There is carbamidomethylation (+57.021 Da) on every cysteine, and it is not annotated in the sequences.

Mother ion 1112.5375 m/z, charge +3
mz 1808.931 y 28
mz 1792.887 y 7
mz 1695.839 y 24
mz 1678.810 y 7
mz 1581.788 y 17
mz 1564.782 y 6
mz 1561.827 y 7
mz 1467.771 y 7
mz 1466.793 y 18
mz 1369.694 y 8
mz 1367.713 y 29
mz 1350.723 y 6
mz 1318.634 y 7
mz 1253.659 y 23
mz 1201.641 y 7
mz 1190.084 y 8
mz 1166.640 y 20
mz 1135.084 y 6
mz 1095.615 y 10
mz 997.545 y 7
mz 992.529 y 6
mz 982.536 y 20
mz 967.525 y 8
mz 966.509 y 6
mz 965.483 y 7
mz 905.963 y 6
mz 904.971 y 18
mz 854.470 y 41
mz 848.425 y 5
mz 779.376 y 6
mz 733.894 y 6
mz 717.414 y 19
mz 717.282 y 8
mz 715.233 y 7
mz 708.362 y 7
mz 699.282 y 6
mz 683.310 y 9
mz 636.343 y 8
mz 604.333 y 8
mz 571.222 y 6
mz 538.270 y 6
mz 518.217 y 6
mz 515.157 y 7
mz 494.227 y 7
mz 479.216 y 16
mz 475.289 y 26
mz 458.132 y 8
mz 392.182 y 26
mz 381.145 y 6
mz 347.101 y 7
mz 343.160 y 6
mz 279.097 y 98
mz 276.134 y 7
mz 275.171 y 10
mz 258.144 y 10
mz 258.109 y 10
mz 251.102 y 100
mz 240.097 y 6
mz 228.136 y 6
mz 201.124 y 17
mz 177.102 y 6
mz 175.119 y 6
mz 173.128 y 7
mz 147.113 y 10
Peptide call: DYLSGFQEQCDAILNDVNSALQHLESLQK - 0.99
Theoretical neutral mass: 3334.5776 Da; Error: +3.9 ppm; Matched intensity: 75%; Cleavages seen: 17 of 28; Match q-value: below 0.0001; Order not shown by the fragments: D1-Y2, G5-F6, Q7-I13, N15-D16, N18-S19, S26-L27
Peak identities: 147.113 (y1), 275.171 (y2), 475.289 (y4), 604.333 (y5), 717.414 (y6), 854.470 (y7), 982.536 (y8), 1095.615 (y9), 1166.640 (y10), 1367.713 (y12), 1466.793 (y13), 733.894 (y13++), 1695.839 (y15), 848.425 (y15++), 1808.931 (y16), 904.971 (y16++), 279.097 (b2), 392.182 (b3), 479.216 (b4), 683.310 (b6), 258.144 (y2-NH3), 1350.723 (y12-NH3), 1564.782 (y14-NH3), 1678.810 (y15-NH3), 1190.084 (y21-NH3++), 1318.634 (y23-NH3++), 518.217 (b5-H2O), 251.102 (a2), 173.128 (int. LS-CO), 201.124 (int. LS), 228.136 (int. LN), 240.097 (int. QE-H2O), 258.109 (int. QE), 276.134 (int. FQ), 343.160 (int. LND), 347.101 (int. CDA)

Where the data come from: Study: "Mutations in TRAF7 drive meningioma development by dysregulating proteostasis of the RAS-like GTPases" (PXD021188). Taxon: Homo sapiens. Enzymatic digestion was performed using trypsin. Run on Q Exactive HF.